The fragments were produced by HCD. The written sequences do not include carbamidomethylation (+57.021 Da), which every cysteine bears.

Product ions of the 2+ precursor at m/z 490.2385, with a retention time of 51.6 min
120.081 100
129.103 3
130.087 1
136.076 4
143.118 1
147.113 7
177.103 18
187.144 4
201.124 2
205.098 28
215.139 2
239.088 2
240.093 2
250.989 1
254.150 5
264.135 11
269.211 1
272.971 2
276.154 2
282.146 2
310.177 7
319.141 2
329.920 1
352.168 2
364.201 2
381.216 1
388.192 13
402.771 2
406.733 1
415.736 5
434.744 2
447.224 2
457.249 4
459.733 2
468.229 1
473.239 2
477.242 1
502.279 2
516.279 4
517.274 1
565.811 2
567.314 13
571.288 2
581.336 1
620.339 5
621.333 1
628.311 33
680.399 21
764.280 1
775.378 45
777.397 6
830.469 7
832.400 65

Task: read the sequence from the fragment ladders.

With a charge of 2+, the precursor at m/z 490.2385 amounts to 978.462 Da as a neutral molecule.

y series, read from the C-terminus, starting from water plus a proton (19.018):
y1 147.113: +128.095 = K
y2 310.177: +163.064 = Y
y3 457.249: +147.072 = F
y4 571.288: +114.039 = N
y5 628.311: +57.023 = G
y6 775.378: +147.067 = F
y7 832.400: +57.022 = G
End of the y ladder to MH+: 147.07 = F

With a proton (1.007) as the starting point, the b ladder from the N-terminus reads:
b2 205.098: +204.091 = a gap (could be F + G, in either order)
b3 352.168: +147.070 = F

The sequence assigned to this spectrum is FGFGNFYK, and its computed mass is 978.460 Da.

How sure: 0.99
Peak assignments: y1+ at 147.113 | y2+ at 310.177 | y3+ at 457.249 | y4+ at 571.288 | y5+ at 628.311 | y6+ at 775.378 | y6++ at 388.192 | y7+ at 832.400 | b2+ at 205.098 | b3+ at 352.168 | y1-H2O+ at 129.103 | y1-NH3+ at 130.087 | a2+ at 177.103 | int FGN at 319.141 | imm F at 120.081 | imm Y at 136.076